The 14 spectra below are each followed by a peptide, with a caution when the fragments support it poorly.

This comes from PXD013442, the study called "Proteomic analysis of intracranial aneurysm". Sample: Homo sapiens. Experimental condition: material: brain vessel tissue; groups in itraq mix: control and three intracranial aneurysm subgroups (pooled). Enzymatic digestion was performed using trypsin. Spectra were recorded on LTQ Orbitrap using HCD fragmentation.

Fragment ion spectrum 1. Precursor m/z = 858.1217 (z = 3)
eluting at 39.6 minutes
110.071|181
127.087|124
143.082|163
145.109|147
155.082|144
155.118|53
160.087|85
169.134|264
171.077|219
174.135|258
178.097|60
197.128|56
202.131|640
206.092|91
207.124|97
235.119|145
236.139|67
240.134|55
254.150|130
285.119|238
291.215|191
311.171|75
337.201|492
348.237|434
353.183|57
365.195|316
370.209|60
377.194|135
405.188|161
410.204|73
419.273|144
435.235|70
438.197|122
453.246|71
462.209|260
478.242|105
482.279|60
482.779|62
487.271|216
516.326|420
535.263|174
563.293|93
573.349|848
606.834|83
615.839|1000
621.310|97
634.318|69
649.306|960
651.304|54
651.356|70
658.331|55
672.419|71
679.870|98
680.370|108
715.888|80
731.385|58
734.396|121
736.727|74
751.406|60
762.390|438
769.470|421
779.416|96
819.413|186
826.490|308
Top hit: [iTRAQ4plex]-GYP[Oxidation]GNIGPVGAAGAP[Oxidation]GPHGPVGPAGK[iTRAQ4plex] (fair, 70%); alternatively [iTRAQ4plex]-GYP[Oxidation]GNIGPVGAAGAPGP[Oxidation]HGPVGPAGK[iTRAQ4plex] (speculative, 5%)
These differ only in where the modification sits.
Ions assigned under the best match:
291.22: y1
348.24: y2
419.27: y3
516.33: y4
573.35: y5
672.42: y6
769.47: y7
826.49: y8
482.28: y9++
615.84: y12++
651.36: y13++
679.87: y14++
779.42: y17++
736.73: y24+++
202.13: b1
365.20: b2
478.24: b3
535.26: b4
649.31: b5
762.39: b6
819.41: b7
174.14: a1
337.20: a2
621.31: a5
734.40: a6
127.09: int(GP-CO)
143.08: int(AA)
155.08: int(GP)
169.13: int(PV-CO)
171.08: int(P[Oxidation]G)
197.13: int(PV)
207.12: int(PH-CO)
235.12: int(PH)
254.15: int(GPV)
285.12: int(P[Oxidation]GN)
311.17: int(GPVG)
405.19: int(P[Oxidation]GPH)
453.25: int(PVGAAG)
462.21: int(P[Oxidation]GPHG)
110.07: immonium H
145.11: whole tag
482.78: y9++ isotope
680.37: y14++ isotope

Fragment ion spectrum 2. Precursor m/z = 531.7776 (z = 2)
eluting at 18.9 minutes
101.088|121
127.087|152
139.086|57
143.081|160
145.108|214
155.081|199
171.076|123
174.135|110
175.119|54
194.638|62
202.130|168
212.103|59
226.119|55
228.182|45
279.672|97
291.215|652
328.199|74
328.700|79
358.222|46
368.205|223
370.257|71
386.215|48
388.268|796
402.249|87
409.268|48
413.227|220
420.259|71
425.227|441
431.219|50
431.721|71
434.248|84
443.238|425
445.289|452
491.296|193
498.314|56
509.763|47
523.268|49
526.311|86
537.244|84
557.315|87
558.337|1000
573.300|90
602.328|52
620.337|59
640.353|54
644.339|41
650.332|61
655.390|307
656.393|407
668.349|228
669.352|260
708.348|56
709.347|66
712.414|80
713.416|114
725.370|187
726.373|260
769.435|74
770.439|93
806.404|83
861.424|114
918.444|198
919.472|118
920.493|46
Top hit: [iTRAQ4plex]-GPNIC[Carbamidomethyl]TTR (speculative, 25%)
Ions assigned:
175.12: y1
537.24: y4
650.33: y5
861.42: y7
431.22: y7++
202.13: b1
413.23: b3
526.31: b4
174.14: a1
498.31: a4
523.27: precursor-NH3++
145.11: whole tag

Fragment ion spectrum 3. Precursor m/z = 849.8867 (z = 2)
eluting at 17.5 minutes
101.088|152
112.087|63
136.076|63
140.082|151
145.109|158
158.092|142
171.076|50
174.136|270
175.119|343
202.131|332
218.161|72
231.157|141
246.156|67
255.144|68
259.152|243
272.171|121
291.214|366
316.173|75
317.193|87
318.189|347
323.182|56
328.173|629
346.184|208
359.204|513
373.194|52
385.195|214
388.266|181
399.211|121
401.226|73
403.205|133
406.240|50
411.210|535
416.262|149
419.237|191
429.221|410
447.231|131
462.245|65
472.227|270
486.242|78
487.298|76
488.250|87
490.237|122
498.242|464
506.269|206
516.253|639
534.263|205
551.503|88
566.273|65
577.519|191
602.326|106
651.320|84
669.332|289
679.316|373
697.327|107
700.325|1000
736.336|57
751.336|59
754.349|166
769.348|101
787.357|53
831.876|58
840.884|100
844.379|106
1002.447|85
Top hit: [iTRAQ4plex]-GGSTSYGTGSE[Dehydrated]TESPR (tentative, 45%); alternatively [iTRAQ4plex]-GGSTSYGTGS[Dehydrated]ETESPR (speculative, 20%); alternatively [iTRAQ4plex]-GGSTSYGTGSET[Dehydrated]ESPR (speculative, 10%); alternatively [iTRAQ4plex]-GGSTSYGTGSETE[Dehydrated]SPR (speculative, 10%)
These differ only in where the modification sits.
Ions assigned under the best match:
175.12: y1
272.17: y2
359.20: y3
488.25: y4
700.33: y6
787.36: y7
844.38: y8
1002.45: y10
202.13: b1
259.15: b2
346.18: b3
447.23: b4
534.26: b5
697.33: b6
754.35: b7
158.09: y1-NH3
255.14: y2-NH3
769.35: y7-H2O
328.17: b3-H2O
429.22: b4-H2O
516.25: b5-H2O
679.32: b6-H2O
736.34: b7-H2O
174.14: a1
231.16: a2
318.19: a3
419.24: a4
506.27: a5
669.33: a6
840.88: precursor-H2O++
112.09: immonium R-NH3
136.08: immonium Y
145.11: whole tag

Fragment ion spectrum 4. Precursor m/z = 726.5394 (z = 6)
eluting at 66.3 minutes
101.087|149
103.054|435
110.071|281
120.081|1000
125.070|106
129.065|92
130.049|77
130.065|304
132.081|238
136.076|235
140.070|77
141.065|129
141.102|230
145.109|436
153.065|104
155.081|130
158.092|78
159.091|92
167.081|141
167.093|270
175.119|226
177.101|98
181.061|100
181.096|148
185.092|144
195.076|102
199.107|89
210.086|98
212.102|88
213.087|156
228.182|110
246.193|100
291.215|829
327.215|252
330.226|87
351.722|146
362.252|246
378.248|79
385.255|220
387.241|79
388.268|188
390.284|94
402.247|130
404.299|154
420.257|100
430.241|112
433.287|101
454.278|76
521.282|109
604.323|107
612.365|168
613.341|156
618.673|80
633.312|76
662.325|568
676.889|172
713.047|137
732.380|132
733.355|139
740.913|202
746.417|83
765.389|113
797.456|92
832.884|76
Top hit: [iTRAQ4plex]-K[iTRAQ4plex]APDAGGC[Carbamidomethyl]LHAD[Dehydrated]PDLGVLC[Carbamidomethyl]PTGC[Carbamidomethyl]QLQEALLQQERPIR (speculative, 15%); alternatively [iTRAQ4plex]-K[iTRAQ4plex]APD[Dehydrated]AGGC[Carbamidomethyl]LHADPDLGVLC[Carbamidomethyl]PTGC[Carbamidomethyl]QLQEALLQQERPIR (speculative, 15%)
These differ only in where the modification sits.
Ions assigned under the best match:
175.12: y1
385.26: y3
612.37: y10++
676.89: y11++
740.91: y12++
797.46: y13++
713.05: y18+++
732.38: b12++
158.09: y1-NH3
110.07: immonium H
145.11: whole tag

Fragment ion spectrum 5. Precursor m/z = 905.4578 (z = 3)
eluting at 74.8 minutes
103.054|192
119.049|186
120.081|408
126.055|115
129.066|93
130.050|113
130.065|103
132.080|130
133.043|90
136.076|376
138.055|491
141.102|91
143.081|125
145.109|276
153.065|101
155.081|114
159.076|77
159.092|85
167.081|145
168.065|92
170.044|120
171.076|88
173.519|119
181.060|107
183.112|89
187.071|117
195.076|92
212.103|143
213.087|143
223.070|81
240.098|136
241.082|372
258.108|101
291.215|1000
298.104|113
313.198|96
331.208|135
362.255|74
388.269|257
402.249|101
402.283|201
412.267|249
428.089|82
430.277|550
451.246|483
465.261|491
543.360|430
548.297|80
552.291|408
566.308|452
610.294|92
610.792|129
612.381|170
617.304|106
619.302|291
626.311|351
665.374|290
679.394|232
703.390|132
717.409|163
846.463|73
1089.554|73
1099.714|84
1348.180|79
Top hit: [iTRAQ4plex]-VSVLC[Carbamidomethyl]QENYLIQEGEEITC[Propionamide]K[iTRAQ4plex] (tentative, 40%)
Ions assigned:
291.22: y1
465.26: y2
566.31: y3
679.39: y4
626.31: y9++
331.21: b2
430.28: b3
543.36: b4
703.39: b5
548.30: y3-H2O
617.30: y9-H2O++
313.20: b2-H2O
412.27: b3-H2O
402.28: a3
133.04: immonium C(cam)
136.08: immonium Y
145.11: whole tag

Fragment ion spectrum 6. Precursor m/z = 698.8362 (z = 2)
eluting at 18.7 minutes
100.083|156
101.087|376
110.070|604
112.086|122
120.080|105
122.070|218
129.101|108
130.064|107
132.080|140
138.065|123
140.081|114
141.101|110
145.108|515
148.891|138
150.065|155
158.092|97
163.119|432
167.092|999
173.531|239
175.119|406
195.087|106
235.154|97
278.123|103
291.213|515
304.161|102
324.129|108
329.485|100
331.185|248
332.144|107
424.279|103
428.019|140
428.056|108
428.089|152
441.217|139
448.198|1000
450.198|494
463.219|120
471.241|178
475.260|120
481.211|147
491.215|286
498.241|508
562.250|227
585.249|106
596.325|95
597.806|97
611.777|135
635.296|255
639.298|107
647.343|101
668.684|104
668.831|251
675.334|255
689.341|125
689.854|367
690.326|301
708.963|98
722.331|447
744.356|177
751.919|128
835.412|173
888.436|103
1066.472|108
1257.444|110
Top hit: [iTRAQ4plex]-WC[Carbamidomethyl]ALSHH[Carbamidomethyl]ER (tentative, 55%); alternatively [iTRAQ4plex]-WC[Carbamidomethyl]ALSH[Carbamidomethyl]HER (speculative, 15%)
These differ only in where the modification sits.
Ions assigned under the best match:
175.12: y1
304.16: y2
498.24: y3
635.30: y4
722.33: y5
835.41: y6
1066.47: y8
331.19: b1
491.22: b2
562.25: b3
675.33: b4
611.78: b8++
158.09: y1-NH3
481.21: y3-NH3
888.44: y7-H2O
744.36: b5-H2O
441.22: b6-H2O++
463.22: a2
647.34: a4
690.33: precursor-NH3++
110.07: immonium H
112.09: immonium R-NH3
145.11: whole tag

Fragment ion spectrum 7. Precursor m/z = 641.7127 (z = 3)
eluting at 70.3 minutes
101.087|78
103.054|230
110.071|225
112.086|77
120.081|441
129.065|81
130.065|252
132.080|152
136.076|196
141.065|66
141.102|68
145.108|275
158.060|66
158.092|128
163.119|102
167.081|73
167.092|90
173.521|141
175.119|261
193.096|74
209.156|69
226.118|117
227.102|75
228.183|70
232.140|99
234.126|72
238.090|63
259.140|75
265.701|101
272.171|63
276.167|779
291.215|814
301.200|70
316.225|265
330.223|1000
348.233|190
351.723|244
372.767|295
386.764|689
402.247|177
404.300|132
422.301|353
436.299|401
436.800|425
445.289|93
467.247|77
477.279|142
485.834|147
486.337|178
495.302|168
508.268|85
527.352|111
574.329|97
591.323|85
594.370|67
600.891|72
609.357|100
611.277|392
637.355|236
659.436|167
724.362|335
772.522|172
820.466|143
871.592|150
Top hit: [iTRAQ4plex]-IK[iTRAQ4plex]ELVVTQLGYDTR (good, 85%)
PTMs: an iTRAQ 4-plex tag on the N-terminus and an iTRAQ 4-plex tag on K2
Calculated monoisotopic mass: 1922.1080 Da
Ions assigned:
175.12: y1
276.17: y2
611.28: y5
724.36: y6
265.70: b2++
659.44: b3
330.22: b3++
772.52: b4
386.76: b4++
871.59: b5
436.30: b5++
485.83: b6++
158.09: y1-NH3
259.14: y2-NH3
527.35: b7-H2O++
402.25: int(K[iTRAQ4plex]E)
112.09: immonium R-NH3
136.08: immonium Y
436.80: b5++ isotope
486.34: b6++ isotope

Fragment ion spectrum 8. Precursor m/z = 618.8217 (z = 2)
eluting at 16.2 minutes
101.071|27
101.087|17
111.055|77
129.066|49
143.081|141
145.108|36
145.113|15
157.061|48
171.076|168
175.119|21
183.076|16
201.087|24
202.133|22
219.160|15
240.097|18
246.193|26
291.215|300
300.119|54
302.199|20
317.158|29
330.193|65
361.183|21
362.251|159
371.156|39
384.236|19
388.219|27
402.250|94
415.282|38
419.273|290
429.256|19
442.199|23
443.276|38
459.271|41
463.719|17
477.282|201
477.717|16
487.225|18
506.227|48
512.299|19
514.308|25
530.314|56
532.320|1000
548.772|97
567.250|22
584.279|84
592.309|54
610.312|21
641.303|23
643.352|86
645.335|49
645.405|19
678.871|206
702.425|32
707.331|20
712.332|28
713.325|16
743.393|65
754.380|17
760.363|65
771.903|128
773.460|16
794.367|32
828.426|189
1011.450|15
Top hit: [iTRAQ4plex]-GQLSDDE[Carbamidomethyl]K[iTRAQ4plex] (good, 90%)
PTMs: an iTRAQ 4-plex tag on the N-terminus, carbamidomethylation on E7 and an iTRAQ 4-plex tag on K8
Calculated monoisotopic mass: 1235.6237 Da
Ions assigned:
291.22: y1
477.28: y2
592.31: y3
707.33: y4
794.37: y5
202.13: b1
330.19: b2
443.28: b3
530.31: b4
645.34: b5
760.36: b6
459.27: y2-H2O
512.30: b4-H2O
302.20: a2
415.28: a3
610.31: precursor-NH3++
101.07: immonium Q

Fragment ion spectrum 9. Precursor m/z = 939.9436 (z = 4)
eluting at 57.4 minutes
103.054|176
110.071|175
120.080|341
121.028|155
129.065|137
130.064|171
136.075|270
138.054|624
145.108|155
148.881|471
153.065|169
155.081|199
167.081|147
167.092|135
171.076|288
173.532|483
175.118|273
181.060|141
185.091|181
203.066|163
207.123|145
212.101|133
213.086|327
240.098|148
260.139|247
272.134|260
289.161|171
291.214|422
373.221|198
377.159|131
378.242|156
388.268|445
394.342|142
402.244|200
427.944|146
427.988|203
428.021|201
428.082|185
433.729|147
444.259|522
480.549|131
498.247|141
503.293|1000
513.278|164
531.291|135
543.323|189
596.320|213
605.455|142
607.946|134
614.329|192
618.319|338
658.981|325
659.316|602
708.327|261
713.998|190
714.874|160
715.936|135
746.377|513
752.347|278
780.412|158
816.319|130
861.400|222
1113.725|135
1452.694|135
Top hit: [iTRAQ4plex]-DIASTPHELYRN[Deamidated]DYATM[Oxidation]LPDSTEIDQDTINR picked at isotope +1 (tentative, 60%); alternatively [iTRAQ4plex]-DIASTPHELYRNDYATM[Oxidation]LPDSTEIDQDTINR picked at isotope +2 (speculative, 25%)
Deamidation and a 13C precursor both add about 1 Da.
Ions assigned under the best match:
175.12: y1
289.16: y2
402.24: y3
503.29: y4
618.32: y5
746.38: y6
861.40: y7
752.35: y13++
260.14: b1
373.22: b2
444.26: b3
531.29: b4
433.73: b7++
498.25: b8++
714.00: b17+++
272.13: y2-NH3
513.28: b4-H2O
614.33: b5-H2O
110.07: immonium H
136.08: immonium Y
145.11: whole tag

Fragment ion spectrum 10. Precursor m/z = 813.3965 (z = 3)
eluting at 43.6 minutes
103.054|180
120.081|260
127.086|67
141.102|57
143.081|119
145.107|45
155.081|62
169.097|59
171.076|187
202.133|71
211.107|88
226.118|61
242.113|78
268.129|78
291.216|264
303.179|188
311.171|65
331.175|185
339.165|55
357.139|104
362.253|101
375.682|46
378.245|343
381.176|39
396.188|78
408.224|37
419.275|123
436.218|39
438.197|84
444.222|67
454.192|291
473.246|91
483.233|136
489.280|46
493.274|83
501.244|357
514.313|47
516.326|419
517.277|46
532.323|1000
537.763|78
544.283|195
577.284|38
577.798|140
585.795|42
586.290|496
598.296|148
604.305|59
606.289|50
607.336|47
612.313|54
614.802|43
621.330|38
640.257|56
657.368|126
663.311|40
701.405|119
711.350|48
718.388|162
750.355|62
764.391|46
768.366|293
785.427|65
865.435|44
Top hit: [iTRAQ4plex]-GEP[Oxidation]GPP[Oxidation]GPAGFAGPP[Oxidation]GADGQP[Oxidation]GAK[iTRAQ4plex] (fair, 65%); alternatively [iTRAQ4plex]-GEP[Oxidation]GPP[Oxidation]GPAGFAGP[Oxidation]P[Oxidation]GADGQPGAK[iTRAQ4plex] (speculative, 5%)
These differ only in where the modification sits.
Ions assigned under the best match:
291.22: y1
362.25: y2
419.28: y3
532.32: y4
585.80: y11++
202.13: b1
331.18: b2
444.22: b3
501.24: b4
598.30: b5
711.35: b6
768.37: b7
514.31: y4-H2O
577.28: y11-NH3++
483.23: b4-H2O
750.36: b7-H2O
303.18: a2
473.25: a4
127.09: int(GP-CO)
141.10: int(PA-CO)
143.08: int(P[Oxidation]G-CO)
155.08: int(GP)
169.10: int(PA)
171.08: int(P[Oxidation]G)
211.11: int(PP[Oxidation])
226.12: int(GPA)
242.11: int(QP[Oxidation])
268.13: int(P[Oxidation]GP)
339.17: int(P[Oxidation]GPA)
357.14: int(P[Oxidation]GAD)
381.18: int(P[Oxidation]GPP[Oxidation])
396.19: int(P[Oxidation]GPAG)
436.22: int(PP[Oxidation]GPA)
438.20: int(P[Oxidation]GPP[Oxidation]G)
454.19: int(PP[Oxidation]GAD)
120.08: immonium F

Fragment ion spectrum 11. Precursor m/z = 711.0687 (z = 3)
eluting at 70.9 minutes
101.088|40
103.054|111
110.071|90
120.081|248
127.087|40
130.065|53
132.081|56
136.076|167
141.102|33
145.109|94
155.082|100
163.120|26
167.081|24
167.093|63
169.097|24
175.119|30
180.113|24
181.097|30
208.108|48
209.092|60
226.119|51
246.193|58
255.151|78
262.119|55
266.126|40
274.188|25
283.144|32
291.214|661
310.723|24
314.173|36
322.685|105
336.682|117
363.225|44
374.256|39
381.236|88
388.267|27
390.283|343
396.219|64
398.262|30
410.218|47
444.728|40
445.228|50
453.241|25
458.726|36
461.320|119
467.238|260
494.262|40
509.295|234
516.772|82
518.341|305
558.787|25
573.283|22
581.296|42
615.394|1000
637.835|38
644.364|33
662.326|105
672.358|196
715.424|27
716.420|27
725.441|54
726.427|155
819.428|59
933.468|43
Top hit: [iTRAQ4plex]-VHQYFNVELIQPGAVK[iTRAQ4plex] picked at isotope +1 (firm, 99%)
PTMs: an iTRAQ 4-plex tag on the N-terminus and an iTRAQ 4-plex tag on K16
Calculated monoisotopic mass: 2129.1877 Da
Ions assigned:
291.21: y1
390.28: y2
461.32: y3
518.34: y4
615.39: y5
381.24: b2
509.30: b3
255.15: b3++
672.36: b4
336.68: b4++
819.43: b5
410.22: b5++
933.47: b6
467.24: b6++
516.77: b7++
581.30: b8++
637.84: b9++
274.19: y1-NH3
726.43: y6-NH3
363.23: b2-H2O
458.73: b6-NH3++
644.36: a4
127.09: int(PG-CO)
155.08: int(PG)
226.12: int(QP)
262.12: int(FN)
266.13: int(HQ)
110.07: immonium H
120.08: immonium F
136.08: immonium Y
145.11: whole tag

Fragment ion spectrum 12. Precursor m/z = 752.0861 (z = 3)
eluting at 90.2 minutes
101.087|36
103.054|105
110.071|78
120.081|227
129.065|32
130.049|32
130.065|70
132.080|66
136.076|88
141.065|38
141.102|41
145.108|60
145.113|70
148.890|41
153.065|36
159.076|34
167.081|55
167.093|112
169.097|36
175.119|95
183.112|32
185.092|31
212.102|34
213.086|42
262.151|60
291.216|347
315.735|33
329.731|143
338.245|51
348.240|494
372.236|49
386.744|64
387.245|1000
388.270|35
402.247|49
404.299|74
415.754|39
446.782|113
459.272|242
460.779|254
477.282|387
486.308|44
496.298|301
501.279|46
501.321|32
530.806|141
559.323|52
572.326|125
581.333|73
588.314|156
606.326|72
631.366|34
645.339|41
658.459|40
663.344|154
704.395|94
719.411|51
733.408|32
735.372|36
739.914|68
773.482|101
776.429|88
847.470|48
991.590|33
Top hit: [iTRAQ4plex]-K[iTRAQ4plex]LQDFASTVEALE[Carbamidomethyl]EGK[iTRAQ4plex] (tentative, 40%)
Ions assigned:
291.22: y1
348.24: y2
477.28: y3
663.34: y4
776.43: y5
847.47: y6
658.46: b3
329.73: b3++
773.48: b4
387.25: b4++
460.78: b5++
991.59: b6
496.30: b6++
704.40: b10++
739.91: b11++
459.27: y3-H2O
645.34: y4-H2O
530.81: b7-H2O++
581.33: b8-H2O++
631.37: b9-NH3++
120.08: immonium F

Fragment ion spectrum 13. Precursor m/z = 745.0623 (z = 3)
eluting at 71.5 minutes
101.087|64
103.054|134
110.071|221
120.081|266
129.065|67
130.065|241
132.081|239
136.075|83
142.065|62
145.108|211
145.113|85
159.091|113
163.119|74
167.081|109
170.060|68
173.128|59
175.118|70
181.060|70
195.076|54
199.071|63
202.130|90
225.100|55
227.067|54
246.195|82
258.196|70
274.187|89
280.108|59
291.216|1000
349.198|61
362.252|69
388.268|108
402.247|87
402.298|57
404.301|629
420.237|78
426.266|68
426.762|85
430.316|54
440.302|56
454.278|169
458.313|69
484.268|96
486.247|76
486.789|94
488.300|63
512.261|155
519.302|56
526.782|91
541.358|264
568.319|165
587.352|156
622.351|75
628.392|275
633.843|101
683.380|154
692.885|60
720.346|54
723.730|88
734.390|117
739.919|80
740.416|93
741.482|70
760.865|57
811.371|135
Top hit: [iTRAQ4plex]-ISIEM[Oxidation]NGTLEDQLSHLK[iTRAQ4plex] picked at isotope +1 (tentative, 50%); alternatively [iTRAQ4plex]-ISIEM[Oxidation]N[Deamidated]GTLEDQLSHLK[iTRAQ4plex] (tentative, 45%)
Deamidation and a 13C precursor both add about 1 Da.
Ions assigned under the best match:
291.22: y1
404.30: y2
541.36: y3
628.39: y4
741.48: y5
692.89: y11++
258.20: b1
458.31: b3
587.35: b4
734.39: b5
274.19: y1-NH3
426.27: y6-H2O++
426.76: y6-NH3++
484.27: y7-NH3++
440.30: b3-H2O
430.32: a3
225.10: int(SH)
110.07: immonium H

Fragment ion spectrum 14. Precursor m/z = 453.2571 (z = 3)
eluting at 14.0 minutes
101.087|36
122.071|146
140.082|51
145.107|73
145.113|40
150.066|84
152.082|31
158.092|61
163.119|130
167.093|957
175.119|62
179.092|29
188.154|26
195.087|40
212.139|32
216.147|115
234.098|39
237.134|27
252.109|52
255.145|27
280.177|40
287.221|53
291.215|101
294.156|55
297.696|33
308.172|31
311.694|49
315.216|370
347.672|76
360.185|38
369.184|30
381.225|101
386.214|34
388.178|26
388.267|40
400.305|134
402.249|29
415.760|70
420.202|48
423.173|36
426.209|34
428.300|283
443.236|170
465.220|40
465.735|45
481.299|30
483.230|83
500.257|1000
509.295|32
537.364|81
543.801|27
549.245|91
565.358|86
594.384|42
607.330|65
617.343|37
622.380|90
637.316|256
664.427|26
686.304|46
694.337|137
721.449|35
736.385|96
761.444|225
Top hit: [iTRAQ4plex]-AVLH[Carbamidomethyl]VHGGGGPR (fair, 70%)
Ions assigned:
175.12: y1
386.21: y4
443.24: y5
500.26: y6
637.32: y7
736.39: y8
465.74: y9++
216.15: b1
315.22: b2
428.30: b3
622.38: b4
311.69: b4++
721.45: b5
543.80: b10++
158.09: y1-NH3
255.15: y2-NH3
369.18: y4-NH3
426.21: y5-NH3
483.23: y6-NH3
360.19: y8-NH3++
188.15: a1
287.22: a2
400.31: a3
594.38: a4
167.09: int(HG-CO)
195.09: int(HG)
237.13: int(VH)
252.11: int(HGG)
280.18: int(LH[Carbamidomethyl]-CO)
294.16: int(H[Carbamidomethyl]V)
308.17: int(LH[Carbamidomethyl])